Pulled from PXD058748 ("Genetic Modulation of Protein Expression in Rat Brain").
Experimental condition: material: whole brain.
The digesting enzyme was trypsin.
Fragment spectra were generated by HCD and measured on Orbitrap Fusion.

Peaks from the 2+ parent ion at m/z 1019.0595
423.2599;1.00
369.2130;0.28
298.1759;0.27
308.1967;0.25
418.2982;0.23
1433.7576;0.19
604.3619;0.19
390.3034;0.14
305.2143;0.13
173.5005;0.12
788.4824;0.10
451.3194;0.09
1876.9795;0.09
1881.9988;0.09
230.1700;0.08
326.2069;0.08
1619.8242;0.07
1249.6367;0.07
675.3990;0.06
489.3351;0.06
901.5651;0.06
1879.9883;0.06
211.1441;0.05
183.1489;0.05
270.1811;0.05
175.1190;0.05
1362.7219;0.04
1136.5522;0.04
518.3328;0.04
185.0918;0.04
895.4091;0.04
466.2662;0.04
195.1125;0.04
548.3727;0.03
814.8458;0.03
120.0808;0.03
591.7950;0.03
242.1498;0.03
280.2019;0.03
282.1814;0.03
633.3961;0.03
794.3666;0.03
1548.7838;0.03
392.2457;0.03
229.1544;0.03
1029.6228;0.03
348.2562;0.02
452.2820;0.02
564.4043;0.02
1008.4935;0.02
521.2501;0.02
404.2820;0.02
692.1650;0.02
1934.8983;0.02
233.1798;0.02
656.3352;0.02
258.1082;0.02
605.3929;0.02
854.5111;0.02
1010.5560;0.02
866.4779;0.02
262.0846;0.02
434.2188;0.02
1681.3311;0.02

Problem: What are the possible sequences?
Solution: [TMTpro]-IADALLQLTC[Carbamidomethyl]ISC[Carbamidomethyl]VR
P(correct): 99%

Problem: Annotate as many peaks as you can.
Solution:
175.12 y1
258.11 ADA internal
305.21 intact tag
390.30 a1
418.30 b1
434.22 y3
489.34 b2
521.25 y4
604.36 b3
675.40 b4
788.48 b5
794.37 y6
895.41 y7
901.57 b6
1008.49 y8
1010.56 prec-NH3^2+
1029.62 b7
1136.55 y9
1249.64 y10
1362.72 y11
1433.76 y12
1548.78 y13
1619.82 y14